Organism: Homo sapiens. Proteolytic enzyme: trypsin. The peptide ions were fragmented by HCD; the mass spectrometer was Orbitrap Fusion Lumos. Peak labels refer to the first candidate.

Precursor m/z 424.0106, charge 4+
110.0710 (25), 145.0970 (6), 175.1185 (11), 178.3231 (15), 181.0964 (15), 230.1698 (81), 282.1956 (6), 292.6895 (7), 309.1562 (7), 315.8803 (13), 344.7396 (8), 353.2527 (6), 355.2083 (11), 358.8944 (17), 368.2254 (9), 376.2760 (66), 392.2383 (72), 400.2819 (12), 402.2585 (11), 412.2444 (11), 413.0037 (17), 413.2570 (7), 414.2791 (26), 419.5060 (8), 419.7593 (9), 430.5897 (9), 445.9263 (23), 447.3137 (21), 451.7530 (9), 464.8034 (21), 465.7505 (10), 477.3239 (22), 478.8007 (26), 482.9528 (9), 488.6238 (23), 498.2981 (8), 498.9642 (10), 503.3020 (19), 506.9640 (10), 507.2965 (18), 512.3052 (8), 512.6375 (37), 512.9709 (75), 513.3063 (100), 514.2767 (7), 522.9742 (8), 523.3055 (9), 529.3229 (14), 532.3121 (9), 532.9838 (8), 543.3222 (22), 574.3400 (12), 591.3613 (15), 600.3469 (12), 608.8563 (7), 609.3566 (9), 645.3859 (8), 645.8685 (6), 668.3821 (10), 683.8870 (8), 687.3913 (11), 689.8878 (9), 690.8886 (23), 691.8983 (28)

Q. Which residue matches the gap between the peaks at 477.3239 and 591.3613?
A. The match is asparagine (N): gap 114.0374, residue mass 114.0429.

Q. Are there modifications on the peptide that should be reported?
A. Yes, specifically a TMT 6/10/11-plex tag on the N-terminus, a TMT 6/10/11-plex tag on K1 and a TMT 6/10/11-plex tag on K8.

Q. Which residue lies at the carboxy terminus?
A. It is lysine (K).

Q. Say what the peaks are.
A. {"y1": 376.28, "y2": 477.32, "y3": 591.36, "b2++": 344.74, "b3+++": 282.20, "b5+++": 368.23, "b6++": 608.86, "y3-NH3": 574.34, "b3-NH3++": 414.28, "b4-NH3++": 478.80, "b5-NH3++": 543.32, "b6-NH3++": 600.35, "precursor-H2O++++": 419.51, "cleaved tag": 230.17, "precursor-H2O++++ M+1": 419.76, "b6++ M+1": 609.36}

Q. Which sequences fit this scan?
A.
* (tmt)-K(tmt)TREENTK(tmt), very high

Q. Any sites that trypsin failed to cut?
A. missed=2; after K1 and R3.